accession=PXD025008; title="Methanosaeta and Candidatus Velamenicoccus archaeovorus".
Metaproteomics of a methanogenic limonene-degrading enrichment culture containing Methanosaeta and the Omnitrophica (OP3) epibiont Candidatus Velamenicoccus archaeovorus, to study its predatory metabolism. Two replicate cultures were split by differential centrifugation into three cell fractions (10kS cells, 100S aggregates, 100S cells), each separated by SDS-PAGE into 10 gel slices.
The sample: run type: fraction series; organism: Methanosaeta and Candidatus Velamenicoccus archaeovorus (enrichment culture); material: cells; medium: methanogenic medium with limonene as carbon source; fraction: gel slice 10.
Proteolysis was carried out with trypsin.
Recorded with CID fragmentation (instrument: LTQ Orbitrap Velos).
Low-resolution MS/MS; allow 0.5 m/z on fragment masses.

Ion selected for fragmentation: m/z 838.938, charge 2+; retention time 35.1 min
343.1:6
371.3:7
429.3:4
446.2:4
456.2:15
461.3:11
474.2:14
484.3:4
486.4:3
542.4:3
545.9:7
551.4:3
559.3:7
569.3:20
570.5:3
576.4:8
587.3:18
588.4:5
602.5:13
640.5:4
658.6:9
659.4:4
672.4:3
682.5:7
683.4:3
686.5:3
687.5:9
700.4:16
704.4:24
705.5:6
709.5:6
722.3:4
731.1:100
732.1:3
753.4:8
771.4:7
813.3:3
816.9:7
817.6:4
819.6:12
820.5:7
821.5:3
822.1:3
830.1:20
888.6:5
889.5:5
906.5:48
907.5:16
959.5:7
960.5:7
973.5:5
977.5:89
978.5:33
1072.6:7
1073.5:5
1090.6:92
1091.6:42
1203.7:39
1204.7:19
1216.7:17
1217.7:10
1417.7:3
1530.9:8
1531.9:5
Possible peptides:
  TDSGLIIASDKDNSLK | high
Calculated mass: 1675.8628 Da | Bonds covered: 11 of 15
Matched peaks:
343.1: b4-H2O
446.2: a5
456.2: b5-H2O
461.3: y4
474.2: b5
545.9: y10++
569.3: b6-H2O
570.5: b6-H2O M+1
576.4: y5
587.3: b6
588.4: b6 M+1
602.5: y11++
672.4: a7
682.5: b7-H2O
687.5: y13++ or y6-NH3
700.4: b7
704.4: y6
705.5: y6 M+1
731.1: y14++
753.4: b8-H2O
771.4: b8
819.6: y7
820.5: y7 M+1
830.1: precursor-H2O++
888.6: y8-H2O
889.5: y8-NH3
906.5: y8
907.5: y8 M+1
959.5: y9-H2O
973.5: b10
977.5: y9
978.5: y9 M+1
1072.6: y10-H2O
1090.6: y10
1091.6: y10 M+1
1203.7: y11
1204.7: y11 M+1
1216.7: b12
1217.7: b12 M+1
1417.7: b14
1530.9: b15
1531.9: b15 M+1